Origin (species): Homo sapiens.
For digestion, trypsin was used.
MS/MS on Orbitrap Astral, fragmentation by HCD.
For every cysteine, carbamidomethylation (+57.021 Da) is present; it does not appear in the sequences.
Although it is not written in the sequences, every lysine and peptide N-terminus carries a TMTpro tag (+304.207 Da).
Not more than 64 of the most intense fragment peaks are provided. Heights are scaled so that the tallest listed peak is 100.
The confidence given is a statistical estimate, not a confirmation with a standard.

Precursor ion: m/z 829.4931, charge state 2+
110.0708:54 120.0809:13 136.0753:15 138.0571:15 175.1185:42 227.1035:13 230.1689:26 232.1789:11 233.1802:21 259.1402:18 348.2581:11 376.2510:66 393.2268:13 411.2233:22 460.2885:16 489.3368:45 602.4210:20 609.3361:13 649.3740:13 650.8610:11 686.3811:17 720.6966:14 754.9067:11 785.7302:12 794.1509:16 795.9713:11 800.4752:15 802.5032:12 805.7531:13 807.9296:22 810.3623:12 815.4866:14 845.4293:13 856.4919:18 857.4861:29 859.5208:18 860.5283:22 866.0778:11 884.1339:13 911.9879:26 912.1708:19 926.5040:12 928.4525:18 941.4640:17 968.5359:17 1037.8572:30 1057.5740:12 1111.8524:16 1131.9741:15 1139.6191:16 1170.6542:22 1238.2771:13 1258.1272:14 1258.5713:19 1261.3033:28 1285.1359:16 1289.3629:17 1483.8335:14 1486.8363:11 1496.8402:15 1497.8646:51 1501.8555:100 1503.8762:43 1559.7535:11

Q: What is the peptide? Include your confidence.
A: AIIAEGIPEALTR (prob. 99%)

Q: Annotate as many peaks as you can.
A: y1 (175.1185), y2-NH3 (259.1402), a1 (348.2581), b1 (376.2510), internal IPEA (411.2233), y4 (460.2885), b2 (489.3368), b3 (602.4210), y6 (686.3811), b5 (802.5032), y8 (856.4919), b6 (859.5208)

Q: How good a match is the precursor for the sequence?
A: From the calculated m/z, 829.4940, an error of -1.1 ppm follows.

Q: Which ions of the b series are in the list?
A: b1, b2, b3, b5 and b6.